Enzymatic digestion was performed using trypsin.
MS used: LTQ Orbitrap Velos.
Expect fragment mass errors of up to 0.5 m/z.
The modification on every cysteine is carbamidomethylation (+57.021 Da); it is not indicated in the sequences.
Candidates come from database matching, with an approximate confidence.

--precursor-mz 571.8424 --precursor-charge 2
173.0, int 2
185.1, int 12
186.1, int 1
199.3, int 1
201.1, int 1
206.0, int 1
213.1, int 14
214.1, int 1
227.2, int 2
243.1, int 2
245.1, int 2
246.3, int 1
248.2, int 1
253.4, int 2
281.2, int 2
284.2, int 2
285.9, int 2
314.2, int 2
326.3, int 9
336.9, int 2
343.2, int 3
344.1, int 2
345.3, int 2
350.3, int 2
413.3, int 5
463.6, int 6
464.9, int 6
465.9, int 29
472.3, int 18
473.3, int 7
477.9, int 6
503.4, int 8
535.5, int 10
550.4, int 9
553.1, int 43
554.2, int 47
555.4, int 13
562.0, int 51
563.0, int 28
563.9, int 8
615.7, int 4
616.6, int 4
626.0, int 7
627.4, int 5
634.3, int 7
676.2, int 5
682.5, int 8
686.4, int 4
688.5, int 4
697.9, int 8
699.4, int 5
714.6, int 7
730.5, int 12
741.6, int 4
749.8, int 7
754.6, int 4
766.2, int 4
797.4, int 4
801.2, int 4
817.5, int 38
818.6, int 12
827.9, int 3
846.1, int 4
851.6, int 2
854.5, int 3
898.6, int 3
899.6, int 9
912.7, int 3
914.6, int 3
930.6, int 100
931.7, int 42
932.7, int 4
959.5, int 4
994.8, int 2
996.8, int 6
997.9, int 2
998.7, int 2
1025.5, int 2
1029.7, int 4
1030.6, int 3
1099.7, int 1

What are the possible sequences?
IVLSNINLEK (99%)

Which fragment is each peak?
a2 = 185.1 | b2 = 213.1 | b3 = 326.3 | b4 = 413.3 | y8²⁺ = 465.9 | y4 = 503.4 | y6 = 730.5 | b7 = 754.6 | y7 = 817.5 | y7 iso1 = 818.6 | y8 = 930.6 | y8 iso1 = 931.7 | y9 = 1029.7 | y9 iso1 = 1030.6

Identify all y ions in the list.
y4, y6, y7, y8 and y9.

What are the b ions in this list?
b2, b3, b4 and b7.

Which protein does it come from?
endo-polygalacturonase (POPTR_008G211900, U5G6X0, Populus trichocarpa), residues 397 to 406 (shared; other genes: 2).

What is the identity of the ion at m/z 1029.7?
The identity of the m/z 1029.7 peak is y9: the last 9 residues (VLSNINLEK), charge 1+.